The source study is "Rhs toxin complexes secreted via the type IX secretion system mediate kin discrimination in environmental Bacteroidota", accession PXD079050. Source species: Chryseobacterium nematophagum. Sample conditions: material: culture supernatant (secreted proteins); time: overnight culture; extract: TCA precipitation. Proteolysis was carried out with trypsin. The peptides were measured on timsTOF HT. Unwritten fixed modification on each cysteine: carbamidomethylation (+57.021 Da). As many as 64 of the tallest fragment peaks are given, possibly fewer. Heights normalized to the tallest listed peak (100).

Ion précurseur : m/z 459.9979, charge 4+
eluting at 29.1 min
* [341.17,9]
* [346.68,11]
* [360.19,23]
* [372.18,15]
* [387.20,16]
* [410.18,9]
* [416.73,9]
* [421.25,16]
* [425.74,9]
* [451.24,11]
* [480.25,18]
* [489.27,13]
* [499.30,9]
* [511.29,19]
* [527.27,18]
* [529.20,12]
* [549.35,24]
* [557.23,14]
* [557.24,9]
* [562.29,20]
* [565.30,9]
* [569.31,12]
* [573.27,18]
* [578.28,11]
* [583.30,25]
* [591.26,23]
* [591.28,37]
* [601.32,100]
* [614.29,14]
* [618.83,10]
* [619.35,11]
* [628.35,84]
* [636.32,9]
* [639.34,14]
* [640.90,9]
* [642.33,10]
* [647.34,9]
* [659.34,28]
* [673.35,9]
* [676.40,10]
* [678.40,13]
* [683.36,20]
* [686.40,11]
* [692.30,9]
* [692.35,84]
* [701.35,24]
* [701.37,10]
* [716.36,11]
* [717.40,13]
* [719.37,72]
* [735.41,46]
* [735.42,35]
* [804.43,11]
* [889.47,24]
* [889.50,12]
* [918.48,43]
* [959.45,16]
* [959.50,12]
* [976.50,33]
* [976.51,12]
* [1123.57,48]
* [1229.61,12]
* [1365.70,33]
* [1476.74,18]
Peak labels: y5 591.28, y6 +K 719.37, y6^2 360.19, y7^2 +I 416.73, y8 +G 889.47, y9 +S 976.50, y10 +F 1123.57, y10^2 562.29, y11^2 +I 618.83, y12 +E 1365.70, y12^2 683.36, b5 601.32, y5-H2O 573.27, y6-H2O 701.37, y9-NH3^2 480.25, y13-H2O 1476.74, b5-H2O 583.30
Matches: {"LTKEEIFSGIKNNSEK": "confident"}
Chemical formula: C80H133N21O28 | Mass error: -0.2 ppm | Cleavages seen: 8 of 15 | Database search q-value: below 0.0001 | Neutral mass: 1835.962 Da